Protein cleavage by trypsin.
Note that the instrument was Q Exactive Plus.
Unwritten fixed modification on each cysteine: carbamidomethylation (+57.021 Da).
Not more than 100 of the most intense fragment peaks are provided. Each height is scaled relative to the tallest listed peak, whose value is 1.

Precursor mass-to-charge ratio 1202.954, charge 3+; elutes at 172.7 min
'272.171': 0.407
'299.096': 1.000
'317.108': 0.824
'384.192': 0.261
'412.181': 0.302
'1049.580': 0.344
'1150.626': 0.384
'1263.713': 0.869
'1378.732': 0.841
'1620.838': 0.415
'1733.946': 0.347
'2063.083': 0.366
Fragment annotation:
  272.171 y2 +PR
  1049.580 y9
  1150.626 y10 +T
  1263.713 y11 +L
  1378.732 y12 +D
  1733.946 y15 +LEL
  317.108 b3 +DNS
  299.096 b3-H2O
  412.181 b4-H2O
Match: DNSISSIEEQSLAGLSELLELDLTANQLTHLPR (confidence 0.90)
Mods: none | Chemical formula: C154H256N42O57 | Theoretical neutral mass: 3605.8424 Da | Intensity explained: 84% | Cleavages seen: 7 of 32 | Order not fixed by the main ion series: D1-S3, I4-L18, L19-L21, A25-L31, P32-R33